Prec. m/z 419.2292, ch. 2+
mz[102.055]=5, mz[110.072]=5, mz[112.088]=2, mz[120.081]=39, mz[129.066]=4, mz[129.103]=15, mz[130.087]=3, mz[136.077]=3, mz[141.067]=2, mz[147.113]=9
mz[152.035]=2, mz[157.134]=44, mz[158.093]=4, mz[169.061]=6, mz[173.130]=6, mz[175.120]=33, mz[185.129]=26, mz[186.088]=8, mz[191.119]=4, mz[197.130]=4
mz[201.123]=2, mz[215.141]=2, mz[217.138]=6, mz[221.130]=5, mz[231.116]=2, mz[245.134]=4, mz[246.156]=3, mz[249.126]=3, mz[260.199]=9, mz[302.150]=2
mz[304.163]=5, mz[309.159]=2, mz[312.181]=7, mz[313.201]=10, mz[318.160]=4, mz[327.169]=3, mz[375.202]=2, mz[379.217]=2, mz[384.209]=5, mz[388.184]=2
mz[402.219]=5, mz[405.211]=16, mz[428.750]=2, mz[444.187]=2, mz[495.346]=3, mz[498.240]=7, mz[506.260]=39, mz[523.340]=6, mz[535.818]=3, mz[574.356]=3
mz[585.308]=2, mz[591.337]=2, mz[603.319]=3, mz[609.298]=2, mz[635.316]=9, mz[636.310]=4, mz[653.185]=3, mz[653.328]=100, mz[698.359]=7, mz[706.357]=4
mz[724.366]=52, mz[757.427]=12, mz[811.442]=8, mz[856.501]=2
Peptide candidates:
#1 LAFTTER [99%]
Formula: C37H60N10O12
Precursor mass error: +5.5 ppm
Intensity explained: 66%
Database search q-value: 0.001
Protein's organism: Acididesulfobacillus acetoxydans
Observed mass: 836.444 Da
Peak labels:
- imm E, 102.06
- imm R-NH3, 112.09
- imm F, 120.08
- a(2), 157.13
- y(1)-NH3, 158.09
- y(1), 175.12
- b(2), 185.13
- int FT-CO, 221.13
- int FT-H2O, 231.12
- int FT, 249.13
- y(2), 304.16
- y(5)-H2O 2+, 318.16
- y(5) 2+, 327.17
- y(3)-NH3, 388.18
- y(3), 405.21
- y(4), 506.26
- y(5)-H2O, 635.32
- y(5), 653.33
- y(6)-H2O, 706.36
- y(6), 724.37

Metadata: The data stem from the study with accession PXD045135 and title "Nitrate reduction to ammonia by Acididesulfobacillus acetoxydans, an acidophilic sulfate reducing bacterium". Sample species: Acididesulfobacillus acetoxydans. The proteins were cleaved with trypsin. Spectra from Orbitrap Exploris 480, fragmentation method HCD.